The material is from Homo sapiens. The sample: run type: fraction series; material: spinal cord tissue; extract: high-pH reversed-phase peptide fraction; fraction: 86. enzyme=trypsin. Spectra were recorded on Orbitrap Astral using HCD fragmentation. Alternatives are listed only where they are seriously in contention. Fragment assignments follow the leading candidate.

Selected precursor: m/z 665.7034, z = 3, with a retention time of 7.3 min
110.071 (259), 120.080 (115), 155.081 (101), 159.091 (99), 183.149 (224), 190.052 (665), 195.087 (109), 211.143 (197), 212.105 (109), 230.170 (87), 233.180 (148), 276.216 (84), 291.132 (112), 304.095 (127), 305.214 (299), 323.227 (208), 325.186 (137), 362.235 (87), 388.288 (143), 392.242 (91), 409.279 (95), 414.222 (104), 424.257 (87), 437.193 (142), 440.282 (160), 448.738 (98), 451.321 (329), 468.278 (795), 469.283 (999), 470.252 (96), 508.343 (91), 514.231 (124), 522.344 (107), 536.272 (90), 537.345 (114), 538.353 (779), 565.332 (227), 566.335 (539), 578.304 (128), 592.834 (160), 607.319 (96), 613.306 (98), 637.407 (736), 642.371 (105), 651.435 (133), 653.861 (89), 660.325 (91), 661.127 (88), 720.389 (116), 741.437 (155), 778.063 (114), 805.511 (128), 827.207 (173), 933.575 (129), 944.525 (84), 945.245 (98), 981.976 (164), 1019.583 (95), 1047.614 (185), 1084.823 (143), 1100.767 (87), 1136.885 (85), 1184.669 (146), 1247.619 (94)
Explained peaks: 451.321 y_1 +K(tmtpro), 538.353 y_2 +S, 651.435 y_3 +I, 805.511 y_5 +GP, 933.575 y_7 +GA, 1047.614 y_9 +GG, 1184.669 y_10 +H, 592.834 y_10++, 642.371 y_11++ +V, 741.437 y_13++ +VV, 190.052 b_1 +(ac)-M(ox), 304.095 b_2 +N, 514.231 b_4 +PI, 613.306 b_5 +V, 1247.619 b_13, 325.186 NPI internal, 409.279 PIVV internal, 424.257 NPIV internal, 110.071 immonium H, 305.214 tag ion
Sequence: (ac)-M(ox)NPIVVVHGGGAGPISK(tmtpro) (prob. 99%)
PTMs: acetylation on the N-terminus, oxidation on M1 and a TMTpro tag on K17
Molecular formula: C82[13C]7H148N22[15N]2O25S
Bond coverage: 13 of 16
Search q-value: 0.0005
Protein match: Isoaspartyl peptidase/L-asparaginase (ASRGL1, Q7L266)
Precursor neutral mass: 1994.088 Da